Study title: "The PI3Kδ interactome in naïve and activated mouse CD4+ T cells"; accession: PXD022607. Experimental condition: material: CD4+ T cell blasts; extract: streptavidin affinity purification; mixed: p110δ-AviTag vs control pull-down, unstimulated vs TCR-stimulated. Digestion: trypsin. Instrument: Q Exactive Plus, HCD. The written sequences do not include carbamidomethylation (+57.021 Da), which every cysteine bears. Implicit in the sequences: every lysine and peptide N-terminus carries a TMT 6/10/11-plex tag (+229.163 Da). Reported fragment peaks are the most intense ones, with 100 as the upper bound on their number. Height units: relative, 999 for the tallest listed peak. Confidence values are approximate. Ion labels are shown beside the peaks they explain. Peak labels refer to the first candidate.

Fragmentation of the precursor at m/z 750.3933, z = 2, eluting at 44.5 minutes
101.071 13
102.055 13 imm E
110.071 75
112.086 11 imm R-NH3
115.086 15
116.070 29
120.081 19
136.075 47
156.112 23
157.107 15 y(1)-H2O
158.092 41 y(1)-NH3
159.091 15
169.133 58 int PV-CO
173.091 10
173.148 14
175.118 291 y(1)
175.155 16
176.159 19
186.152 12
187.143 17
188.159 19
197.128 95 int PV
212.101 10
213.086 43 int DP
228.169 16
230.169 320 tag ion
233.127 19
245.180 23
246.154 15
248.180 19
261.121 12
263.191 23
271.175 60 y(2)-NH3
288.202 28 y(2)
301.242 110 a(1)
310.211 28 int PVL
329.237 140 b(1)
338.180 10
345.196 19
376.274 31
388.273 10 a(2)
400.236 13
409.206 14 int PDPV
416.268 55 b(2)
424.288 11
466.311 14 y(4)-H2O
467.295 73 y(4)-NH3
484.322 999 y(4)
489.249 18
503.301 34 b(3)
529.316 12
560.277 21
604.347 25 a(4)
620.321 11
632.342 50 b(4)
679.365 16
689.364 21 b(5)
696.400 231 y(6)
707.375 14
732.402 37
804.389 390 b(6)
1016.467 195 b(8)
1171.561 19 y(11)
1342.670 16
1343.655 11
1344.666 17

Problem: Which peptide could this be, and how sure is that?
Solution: VSSEGDPDPVLR - 99%

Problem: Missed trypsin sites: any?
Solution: Missed cleavages: none.

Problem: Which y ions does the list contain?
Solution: y1, y2, y4, y6 and y11.

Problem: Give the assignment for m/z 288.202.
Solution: The annotation at m/z 288.202 is y(2), which stands for the last 2 residues (LR), charge 1+.